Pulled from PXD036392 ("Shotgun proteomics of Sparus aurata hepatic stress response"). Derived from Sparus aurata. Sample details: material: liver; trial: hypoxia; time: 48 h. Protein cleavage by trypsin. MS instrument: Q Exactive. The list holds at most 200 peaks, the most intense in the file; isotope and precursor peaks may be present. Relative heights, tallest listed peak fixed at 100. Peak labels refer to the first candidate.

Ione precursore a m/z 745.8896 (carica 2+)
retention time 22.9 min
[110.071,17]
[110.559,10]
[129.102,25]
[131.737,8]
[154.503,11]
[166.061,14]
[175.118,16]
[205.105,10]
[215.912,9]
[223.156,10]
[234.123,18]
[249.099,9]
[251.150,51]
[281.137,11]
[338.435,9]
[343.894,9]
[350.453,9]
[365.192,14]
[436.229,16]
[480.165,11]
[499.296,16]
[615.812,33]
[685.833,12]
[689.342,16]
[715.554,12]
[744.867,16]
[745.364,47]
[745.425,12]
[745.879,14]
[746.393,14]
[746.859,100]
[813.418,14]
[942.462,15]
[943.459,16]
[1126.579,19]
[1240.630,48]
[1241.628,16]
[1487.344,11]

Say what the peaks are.
175.118: y1 +R
813.418: y7
942.462: y8 +E
1126.579: y10 +AI
1240.630: y11 +N
689.342: y12++ +H
251.150: b2 +LH
365.192: b3 +N
436.229: b4 +A
223.156: a2
110.071: imm H
943.459: y8 iso1
1241.628: y11 iso1

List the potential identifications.
LHNAIESEHTLAR
Match confidence: 99%